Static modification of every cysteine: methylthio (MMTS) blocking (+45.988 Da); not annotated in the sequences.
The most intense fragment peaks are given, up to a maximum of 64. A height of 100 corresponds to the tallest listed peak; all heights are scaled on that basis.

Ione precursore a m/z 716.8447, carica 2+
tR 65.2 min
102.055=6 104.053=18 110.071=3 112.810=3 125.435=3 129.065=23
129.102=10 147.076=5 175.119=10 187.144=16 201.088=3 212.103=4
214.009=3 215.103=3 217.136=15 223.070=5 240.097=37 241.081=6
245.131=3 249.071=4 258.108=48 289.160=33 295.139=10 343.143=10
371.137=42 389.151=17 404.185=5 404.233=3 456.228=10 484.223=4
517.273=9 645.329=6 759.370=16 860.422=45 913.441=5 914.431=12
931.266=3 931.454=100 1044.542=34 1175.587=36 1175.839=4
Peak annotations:
175.119  y1 +R
289.160  y2 +N
404.185  y3 +D
517.273  y4 +L
645.329  y5 +Q
759.370  y6 +N
860.422  y7 +T
931.454  y8 +A
1044.542  y9 +I
1175.587  y10 +M
258.108  b2 +EQ
389.151  b3 +M
913.441  y8-H2O
914.431  y8-NH3
240.097  b2-H2O
241.081  b2-NH3
371.137  b3-H2O
484.223  b4-H2O
102.055  a1
217.136  int(MI-CO)
245.131  int(MI)
104.053  M immonium
Sequences that fit:
1. EQMIATNQLDNR: very strong, 99%
Modifications: none | Molecular formula: C57H97N19O22S | Matched intensity: 80% | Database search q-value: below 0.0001 | Protein: Phospholipid-transporting ATPase DNF1 (DNF1, P32660) | Protein positions: 1532-1543 | Observed mass: 1431.675 Da | Order taken from the database: E1-Q2

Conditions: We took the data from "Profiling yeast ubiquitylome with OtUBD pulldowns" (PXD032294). The sample derives from Saccharomyces cerevisiae. Sample details: material: whole cell lysate, affinity pulldown eluate; medium: YPD; time: mid-exponential phase. Digest: trypsin. Analysis was carried out on Q Exactive.